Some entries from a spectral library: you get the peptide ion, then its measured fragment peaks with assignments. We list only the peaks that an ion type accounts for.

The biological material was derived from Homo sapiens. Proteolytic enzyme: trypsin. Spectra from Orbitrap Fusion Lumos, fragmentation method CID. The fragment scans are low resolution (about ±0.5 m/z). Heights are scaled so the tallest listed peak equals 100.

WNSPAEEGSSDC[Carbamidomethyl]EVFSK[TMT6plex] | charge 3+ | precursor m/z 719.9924
305.8	6	y3^2
376.3	27	y1
388.2	5	b3
463.3	67	y2
464.3	4	y2 isotope
556.3	6	b5
600.8	7	y8^2
610.4	100	y3
611.4	11	y3 isotope
644.4	5	y9^2
663.8	4	y10-18^2
667.3	6	b6-18
672.9	20	y10^2
685.3	25	b6
686.3	5	b6 isotope
709.4	9	y4
725.3	6	b13^2
737.5	17	y11^2
774.9	76	b14^2
796.4	6	b7-18
801.9	6	y12^2
814.3	20	b7
815.2	4	b7 isotope
839.4	8	b15-18^2
848.4	51	b15^2
871.3	4	b8
886.0	7	y14^2
892.0	27	b16^2
958.3	8	b9
1045.5	3	b10
1160.4	4	b11
1449.5	16	b13
1450.4	4	b13 isotope
1548.5	10	b14
Confidence: 99%

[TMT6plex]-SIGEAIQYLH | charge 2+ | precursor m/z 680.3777
269.1	7	y2
432.2	7	y3
542.3	3	y4-18
543.3	5	y4-17
560.3	4	y4
616.4	12	b4
671.4	16	precursor-18^2
687.4	25	b5
744.5	4	y6
800.5	25	b6
928.6	50	b7
930.4	3	y8
1043.6	2	y9
1091.6	44	b8
1204.6	100	b9
1205.6	5	b9 isotope
Confidence: 99%